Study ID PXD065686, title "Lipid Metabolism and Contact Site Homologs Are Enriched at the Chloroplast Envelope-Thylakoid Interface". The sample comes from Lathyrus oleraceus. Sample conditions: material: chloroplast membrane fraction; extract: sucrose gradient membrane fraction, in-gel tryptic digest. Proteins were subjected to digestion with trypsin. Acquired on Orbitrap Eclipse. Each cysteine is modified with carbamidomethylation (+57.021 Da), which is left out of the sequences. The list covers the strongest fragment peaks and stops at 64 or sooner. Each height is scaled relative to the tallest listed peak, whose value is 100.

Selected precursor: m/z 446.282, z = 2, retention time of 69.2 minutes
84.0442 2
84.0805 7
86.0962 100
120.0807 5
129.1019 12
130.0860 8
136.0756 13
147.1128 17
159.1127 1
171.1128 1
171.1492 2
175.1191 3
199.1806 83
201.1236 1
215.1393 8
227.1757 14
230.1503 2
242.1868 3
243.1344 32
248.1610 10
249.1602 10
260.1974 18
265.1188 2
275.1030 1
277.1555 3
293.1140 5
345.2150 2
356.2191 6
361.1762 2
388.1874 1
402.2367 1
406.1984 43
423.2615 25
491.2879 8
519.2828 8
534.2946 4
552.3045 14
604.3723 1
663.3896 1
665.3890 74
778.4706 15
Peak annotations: 147.1128 (y1), 260.1974 (y2), 423.2615 (y3), 552.3045 (y4), 665.3890 (y5), 778.4706 (y6), 227.1757 (b2), 129.1019 (y1-H2O), 130.0860 (y1-NH3), 242.1868 (y2-H2O), 534.2946 (y4-H2O), 199.1806 (a2), 215.1393 (internal-LE-CO), 243.1344 (internal-LE), 249.1602 (internal-YI-CO), 265.1188 (internal-EY-CO), 275.1030 (internal-EY-H2O), 277.1555 (internal-YI), 293.1140 (internal-EY), 356.2191 (internal-ILE), 388.1874 (internal-LEY-H2O), 406.1984 (internal-LEY), 519.2828 (internal-ILEY), 84.0442 (immonium E-H2O), 84.0805 (immonium K-NH3), 86.0962 (immonium L/I), 136.0756 (immonium Y)
Best candidate: LILEYIK
Est. probability: 99%
Modified residues: none
Formula: C44H74N8O11
Theoretical neutral mass: 890.5477 Da
Matched intensity: 93%
Cleavages seen: 6 of 6
Residues whose order the peaks leave open: none